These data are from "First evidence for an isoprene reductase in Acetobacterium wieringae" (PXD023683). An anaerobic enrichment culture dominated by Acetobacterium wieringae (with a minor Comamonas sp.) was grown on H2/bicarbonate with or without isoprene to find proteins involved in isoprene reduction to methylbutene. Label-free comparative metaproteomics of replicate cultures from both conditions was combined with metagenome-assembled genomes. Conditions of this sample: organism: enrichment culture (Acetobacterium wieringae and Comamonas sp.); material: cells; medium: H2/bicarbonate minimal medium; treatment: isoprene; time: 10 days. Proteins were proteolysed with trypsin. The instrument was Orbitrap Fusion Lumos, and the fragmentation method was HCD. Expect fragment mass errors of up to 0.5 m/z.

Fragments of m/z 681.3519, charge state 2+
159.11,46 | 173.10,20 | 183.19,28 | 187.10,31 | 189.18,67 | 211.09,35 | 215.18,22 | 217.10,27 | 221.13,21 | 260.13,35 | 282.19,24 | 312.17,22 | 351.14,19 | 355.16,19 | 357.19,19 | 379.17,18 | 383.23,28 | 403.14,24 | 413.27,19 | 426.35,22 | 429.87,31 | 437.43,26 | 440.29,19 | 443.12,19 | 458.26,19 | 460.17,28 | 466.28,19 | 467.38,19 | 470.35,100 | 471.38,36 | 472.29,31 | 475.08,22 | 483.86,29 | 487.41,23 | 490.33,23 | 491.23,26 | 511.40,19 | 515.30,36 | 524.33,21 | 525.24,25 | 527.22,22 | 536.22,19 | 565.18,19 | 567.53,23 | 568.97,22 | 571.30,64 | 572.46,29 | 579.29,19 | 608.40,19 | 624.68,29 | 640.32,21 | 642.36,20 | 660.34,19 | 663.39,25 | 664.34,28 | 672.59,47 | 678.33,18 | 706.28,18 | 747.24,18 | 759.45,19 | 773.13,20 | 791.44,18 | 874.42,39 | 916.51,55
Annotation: y(2) at 189.18; y(3) at 260.13; y(5) at 470.35; y(6) at 571.30; b(2) at 187.10; b(4) at 403.14; b(5) at 490.33; b(7) at 678.33; b(8) at 791.44; b(7)-H2O at 660.34; b(9)-H2O at 874.42; a(2) at 159.11; prec-H2O^2 at 672.59; y(5) M+1 at 471.38; y(6) M+1 at 572.46
Plausible peptides:
1. SVDTSMGLTPLAGL 99%
Monoisotopic mass: 1360.6908 Da | Mass error: -1.2 ppm | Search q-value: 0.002 | Neutral mass: 1360.689 Da | Peptide ends: one end was not made by the enzyme | Order taken from the database: S1-V2, D3-T4, M6-G7, P10-L11, G13-L14